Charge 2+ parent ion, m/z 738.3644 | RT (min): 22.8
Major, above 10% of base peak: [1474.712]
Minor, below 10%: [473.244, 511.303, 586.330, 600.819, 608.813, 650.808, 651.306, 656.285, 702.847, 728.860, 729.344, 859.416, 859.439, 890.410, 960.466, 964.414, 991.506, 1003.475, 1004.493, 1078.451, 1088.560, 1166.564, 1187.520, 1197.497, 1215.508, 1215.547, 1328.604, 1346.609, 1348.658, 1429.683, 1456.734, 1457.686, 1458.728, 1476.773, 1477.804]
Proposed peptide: AGMQKTESGLYYK
Estimated confidence: 90%
Theoretical neutral mass: 1474.7126 Da
Bond coverage: 8 of 12
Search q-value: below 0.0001
Observed mass: 1474.714 Da
Peak annotations: y3 (473.244), y4 (586.330), y10^2+ (608.813), y12^2+ (702.847), parent-H2O^2+ (729.344), y7 (859.416), b9 (890.410), y8 (960.466), b10 (1003.475), y9 (1088.560), b11 (1166.564)

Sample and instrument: The specimen is from Chryseobacterium nematophagum. Conditions of this sample: material: culture supernatant (secreted proteins); time: overnight culture; extract: TCA precipitation. The proteins were cleaved with trypsin. MS/MS acquired on timsTOF HT.